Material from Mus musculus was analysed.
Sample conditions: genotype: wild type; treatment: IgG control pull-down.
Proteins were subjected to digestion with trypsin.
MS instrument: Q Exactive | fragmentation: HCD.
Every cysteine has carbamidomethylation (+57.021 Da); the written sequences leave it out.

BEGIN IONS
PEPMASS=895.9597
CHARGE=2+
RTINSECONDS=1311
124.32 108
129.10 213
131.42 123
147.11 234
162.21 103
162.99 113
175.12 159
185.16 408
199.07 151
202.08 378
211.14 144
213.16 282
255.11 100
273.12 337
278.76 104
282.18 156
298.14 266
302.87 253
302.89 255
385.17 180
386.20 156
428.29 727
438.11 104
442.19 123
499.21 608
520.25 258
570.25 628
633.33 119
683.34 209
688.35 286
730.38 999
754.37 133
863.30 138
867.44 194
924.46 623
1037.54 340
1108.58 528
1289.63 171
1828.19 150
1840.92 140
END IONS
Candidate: TN(-17.03)VSGGAIALGHPLGGSGSR (confidence 75%)
Observed mass: 1789.905 Da
Ion assignments:
* 175.12 = y1
* 520.25 = y6
* 633.33 = y7
* 730.38 = y8
* 1037.54 = y11
* 1108.58 = y12
* 199.07 = b2
* 298.14 = b3
* 385.17 = b4
* 442.19 = b5
* 499.21 = b6
* 570.25 = b7
* 683.34 = b8
* 754.37 = b9
* 202.08 = internal-SGG
* 211.14 = internal-PL
* 273.12 = internal-SGGA